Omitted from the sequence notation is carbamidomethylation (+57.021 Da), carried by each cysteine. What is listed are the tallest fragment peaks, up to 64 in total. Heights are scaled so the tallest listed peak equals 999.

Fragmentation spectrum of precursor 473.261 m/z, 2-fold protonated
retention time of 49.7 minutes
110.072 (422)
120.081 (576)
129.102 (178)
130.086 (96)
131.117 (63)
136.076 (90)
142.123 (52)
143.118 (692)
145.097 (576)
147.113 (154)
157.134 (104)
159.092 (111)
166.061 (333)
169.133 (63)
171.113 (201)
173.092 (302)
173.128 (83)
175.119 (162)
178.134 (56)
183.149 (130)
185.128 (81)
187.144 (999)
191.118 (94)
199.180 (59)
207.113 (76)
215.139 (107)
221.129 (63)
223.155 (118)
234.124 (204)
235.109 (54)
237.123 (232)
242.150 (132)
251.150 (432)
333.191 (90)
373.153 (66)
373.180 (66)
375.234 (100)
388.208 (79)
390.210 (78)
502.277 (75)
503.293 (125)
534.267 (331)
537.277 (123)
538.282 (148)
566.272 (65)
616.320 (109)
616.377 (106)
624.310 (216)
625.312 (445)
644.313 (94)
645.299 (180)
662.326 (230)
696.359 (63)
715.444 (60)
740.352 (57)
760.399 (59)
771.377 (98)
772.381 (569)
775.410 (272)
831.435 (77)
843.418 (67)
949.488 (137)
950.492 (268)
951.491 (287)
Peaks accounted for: y(1) = 147.113, y(2) = 333.191, y(4) = 534.267, y(5) = 662.326, y(6) = 775.410, y(6)(2+) = 388.208, b(2) = 171.113, y(1)-H2O = 129.102, y(1)-NH3 = 130.086, y(5)-H2O = 644.313, y(5)-NH3 = 645.299, a(2) = 143.118, imm W = 159.092
Interpretation: GIIQSNWK
ID confidence: near certain
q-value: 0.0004
Measured neutral mass: 944.507 Da
Likely co-fragmented peptide: TAFSFTNR (2+), giving b(2) = 173.092, y(1) = 175.119, y(3) = 390.210, y(4) = 537.277, y(5) = 624.310, y(6) = 771.377

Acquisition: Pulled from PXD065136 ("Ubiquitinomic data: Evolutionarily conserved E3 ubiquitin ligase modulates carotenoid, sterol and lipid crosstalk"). The sample was prepared from Phaffia rhodozyma. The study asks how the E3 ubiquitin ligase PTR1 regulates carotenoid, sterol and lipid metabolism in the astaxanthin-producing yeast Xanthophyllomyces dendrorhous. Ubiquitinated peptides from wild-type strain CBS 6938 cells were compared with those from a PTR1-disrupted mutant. Conditions of this sample: strain: CBS 6938; material: cells; time: 12 h culture; extract: K-ε-GG ubiquitin remnant peptide enrichment. Protein digestion was performed with trypsin. Tandem mass spectra were obtained on Q Exactive HF-X by means of HCD fragmentation.